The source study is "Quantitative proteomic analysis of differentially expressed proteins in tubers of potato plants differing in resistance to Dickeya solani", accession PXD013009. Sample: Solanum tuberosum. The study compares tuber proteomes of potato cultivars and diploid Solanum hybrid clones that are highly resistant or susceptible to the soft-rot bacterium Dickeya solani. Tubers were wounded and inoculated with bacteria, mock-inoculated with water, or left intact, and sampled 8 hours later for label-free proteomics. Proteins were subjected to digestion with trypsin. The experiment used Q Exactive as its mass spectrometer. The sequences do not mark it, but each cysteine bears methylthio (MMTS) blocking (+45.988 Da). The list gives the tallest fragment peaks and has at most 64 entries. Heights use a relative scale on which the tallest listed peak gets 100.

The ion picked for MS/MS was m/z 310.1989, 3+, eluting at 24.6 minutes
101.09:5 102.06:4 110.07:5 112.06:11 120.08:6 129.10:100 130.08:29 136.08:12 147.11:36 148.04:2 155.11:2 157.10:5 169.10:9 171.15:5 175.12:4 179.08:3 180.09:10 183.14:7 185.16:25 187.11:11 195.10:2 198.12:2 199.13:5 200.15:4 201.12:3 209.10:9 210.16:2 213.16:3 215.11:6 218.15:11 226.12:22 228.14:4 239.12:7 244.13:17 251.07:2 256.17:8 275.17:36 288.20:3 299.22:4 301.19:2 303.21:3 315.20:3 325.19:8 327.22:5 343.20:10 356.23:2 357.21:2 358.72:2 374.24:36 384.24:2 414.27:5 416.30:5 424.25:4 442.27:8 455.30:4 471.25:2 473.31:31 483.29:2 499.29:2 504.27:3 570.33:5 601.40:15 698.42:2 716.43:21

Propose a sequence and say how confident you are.
IVDKVVGAK, 0.99

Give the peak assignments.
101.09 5 none
102.06 4 none
110.07 5 none
112.06 11 none
120.08 6 none
129.10 100 y1-H2O+
130.08 29 none
136.08 12 none
147.11 36 y1+
148.04 2 none
155.11 2 none
157.10 5 none
169.10 9 none
171.15 5 none
175.12 4 none
179.08 3 none
180.09 10 none
183.14 7 none
185.16 25 a2+
187.11 11 none
195.10 2 none
198.12 2 none
199.13 5 none
200.15 4 none
201.12 3 y2-NH3+
209.10 9 none
210.16 2 none
213.16 3 b2+
215.11 6 none
218.15 11 y2+
226.12 22 none
228.14 4 none
239.12 7 none
244.13 17 none
251.07 2 none
256.17 8 int(VVG)
275.17 36 y3+
288.20 3 none
299.22 4 none
301.19 2 none
303.21 3 none
315.20 3 none
325.19 8 none
327.22 5 none
343.20 10 int(VDK)
356.23 2 b7++
357.21 2 y4-NH3+
358.72 2 y7++
374.24 36 y4+
384.24 2 none
414.27 5 none
416.30 5 none
424.25 4 none
442.27 8 int(VDKV)
455.30 4 none
471.25 2 none
473.31 31 y5+
483.29 2 none
499.29 2 none
504.27 3 none
570.33 5 none
601.40 15 y6+
698.42 2 y7-H2O+
716.43 21 y7+

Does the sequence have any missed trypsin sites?
1 found, after K4.

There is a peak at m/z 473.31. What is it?
Peak at m/z 473.31, assigned y5+: the last 5 residues (VVGAK), charge 1+.

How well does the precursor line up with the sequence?
-0.5 ppm, based on a calculated m/z of 310.1990.

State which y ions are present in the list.
y1, y2, y3, y4, y5, y6 and y7.